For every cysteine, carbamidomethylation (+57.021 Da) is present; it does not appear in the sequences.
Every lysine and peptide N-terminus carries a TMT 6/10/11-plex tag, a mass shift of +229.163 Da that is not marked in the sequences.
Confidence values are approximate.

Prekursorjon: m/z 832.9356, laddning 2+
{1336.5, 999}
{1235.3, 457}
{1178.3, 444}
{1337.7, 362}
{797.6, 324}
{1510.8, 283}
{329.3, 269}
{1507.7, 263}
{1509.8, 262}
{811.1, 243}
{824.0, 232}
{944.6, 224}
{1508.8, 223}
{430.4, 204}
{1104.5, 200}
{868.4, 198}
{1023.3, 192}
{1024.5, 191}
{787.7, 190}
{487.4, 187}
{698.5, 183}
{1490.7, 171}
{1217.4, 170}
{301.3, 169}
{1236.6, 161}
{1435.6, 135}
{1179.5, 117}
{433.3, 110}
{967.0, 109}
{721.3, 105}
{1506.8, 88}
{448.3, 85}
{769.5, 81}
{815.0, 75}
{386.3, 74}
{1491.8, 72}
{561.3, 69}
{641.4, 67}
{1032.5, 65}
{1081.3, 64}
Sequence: VTGPGGVFCIGSER
Probability correct: 99%
Runners-up: none close
Modified residues: only the fixed ones | Chemical formula: C69[13C]4H118N19[15N]O22S | Theoretical neutral mass: 1663.8555 Da | Mass error: +0.7 ppm | From protein: Protein lin-28 homolog A (LIN28A, Q9H9Z2) | Residues: 109-122 | Species: Homo sapiens | Measured neutral mass: 1663.857 Da
Fragment ions: a1 301.3; b1 329.3; b2 430.4; y4 448.3; b3 487.4; y5 561.3; b5 641.4; b6 698.5; y6 721.3; a7 769.5; b7 797.6; precursor-18^2 824.0; y7 868.4; b8 944.6; y10 1081.3; b9 1104.5; y11 1178.3; y12 1235.3; y13 1336.5; b13 1490.7; b13 13C 1491.8

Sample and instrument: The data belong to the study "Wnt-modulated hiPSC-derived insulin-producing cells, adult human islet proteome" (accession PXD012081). Derived from Homo sapiens. Experimental condition: run type: fraction series; material: hiPSC-derived pancreatic endocrine cells and adult pancreatic islets (mixed in TMT pool); extract: basic pH reversed-phase peptide fraction. The proteins had been digested by trypsin. Measured on Orbitrap Fusion (CID). Fragments were measured at unit resolution, so match them within 0.5 m/z.